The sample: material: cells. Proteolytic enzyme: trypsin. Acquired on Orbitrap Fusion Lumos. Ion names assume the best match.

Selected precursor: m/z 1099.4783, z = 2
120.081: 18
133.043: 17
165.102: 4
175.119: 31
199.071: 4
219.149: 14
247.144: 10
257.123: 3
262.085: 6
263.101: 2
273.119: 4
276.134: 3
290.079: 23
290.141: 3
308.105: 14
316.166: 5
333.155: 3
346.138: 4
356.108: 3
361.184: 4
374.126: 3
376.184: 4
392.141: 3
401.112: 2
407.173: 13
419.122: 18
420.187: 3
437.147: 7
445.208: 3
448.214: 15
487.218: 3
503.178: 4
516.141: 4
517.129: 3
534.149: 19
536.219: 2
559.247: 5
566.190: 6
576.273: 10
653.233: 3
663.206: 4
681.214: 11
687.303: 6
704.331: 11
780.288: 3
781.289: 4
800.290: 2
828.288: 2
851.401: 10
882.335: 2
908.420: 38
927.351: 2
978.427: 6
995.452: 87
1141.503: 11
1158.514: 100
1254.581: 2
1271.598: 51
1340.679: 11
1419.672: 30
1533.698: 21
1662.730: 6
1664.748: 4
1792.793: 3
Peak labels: {"y1 +R": 175.119, "y3 +AD": 361.184, "y4 +S": 448.214, "y5 +Q": 576.273, "y6 +Q": 704.331, "y7 +F": 851.401, "y8 +G": 908.420, "y9 +S": 995.452, "y10 +Y": 1158.514, "y11 +L": 1271.598, "y13 +DF": 1533.698, "y14 +E": 1662.730, "b2 +VF": 247.144, "b3 +C(cam)": 407.173, "b4 +E": 536.219, "b6 +ED": 780.288, "b7 +F": 927.351, "y2-NH3": 273.119, "y5-NH3": 559.247, "y6-NH3": 687.303, "y9-NH3": 978.427, "y11-NH3": 1254.581, "a2": 219.149, "QQ internal": 257.123, "C(cam)E-CO internal": 262.085, "DF internal": 263.101, "FQ internal": 276.134, "C(cam)E internal": 290.079, "FC(cam) internal": 308.105, "GFQ internal": 333.155, "DFL internal": 376.184, "EDF internal": 392.141, "C(cam)EE-H2O internal": 401.112, "C(cam)EE internal": 419.122, "SGFQ internal": 420.187, "FC(cam)E internal": 437.147, "C(cam)EED internal": 534.149, "FC(cam)EE internal": 566.190, "F immonium": 120.081, "C(cam) immonium": 133.043}
Proposed peptide: VFC(cam)EEDFLYSGFQQSADR
Chance of being right: 99%
Residues the ladder does not order: V1-F2, A16-D17